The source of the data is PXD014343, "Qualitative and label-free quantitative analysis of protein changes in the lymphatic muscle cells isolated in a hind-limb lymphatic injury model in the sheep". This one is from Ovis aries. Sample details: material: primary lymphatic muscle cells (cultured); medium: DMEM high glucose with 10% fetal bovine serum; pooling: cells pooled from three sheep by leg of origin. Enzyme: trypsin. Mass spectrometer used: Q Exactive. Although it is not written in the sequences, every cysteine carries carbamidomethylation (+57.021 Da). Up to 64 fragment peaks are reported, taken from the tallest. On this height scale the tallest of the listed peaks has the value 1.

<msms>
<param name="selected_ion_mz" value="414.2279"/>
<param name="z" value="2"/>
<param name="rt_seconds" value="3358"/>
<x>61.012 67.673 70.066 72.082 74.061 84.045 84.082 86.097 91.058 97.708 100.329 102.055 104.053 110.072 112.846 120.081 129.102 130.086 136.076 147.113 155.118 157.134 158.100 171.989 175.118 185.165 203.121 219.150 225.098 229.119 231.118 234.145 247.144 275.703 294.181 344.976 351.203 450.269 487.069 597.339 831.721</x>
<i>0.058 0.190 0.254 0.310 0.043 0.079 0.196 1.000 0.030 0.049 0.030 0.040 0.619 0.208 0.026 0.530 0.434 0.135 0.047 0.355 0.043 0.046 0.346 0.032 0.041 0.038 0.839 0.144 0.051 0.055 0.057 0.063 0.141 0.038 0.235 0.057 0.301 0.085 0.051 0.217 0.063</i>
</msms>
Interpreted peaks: 203.121 a2; 104.053 imm. M; 120.081 imm. F; 129.102 y1-H2O; 147.113 y1; 72.082 imm. V; 351.203 y3; 294.181 y2; 597.339 y5; 84.082 imm. K-NH3; 219.150 VF-CO internal; 247.144 VF internal; 130.086 y1-NH3; 450.269 y4; 231.118 b2
ID: MVFVGFK
Probability: 99%
Lower-ranked matches: nothing close
PTMs: none; Explained intensity: 61%; Backbone bonds with an ion: 5 of 6; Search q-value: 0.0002; Observed mass: 826.441 Da; Residues the ladder does not order: M1-V2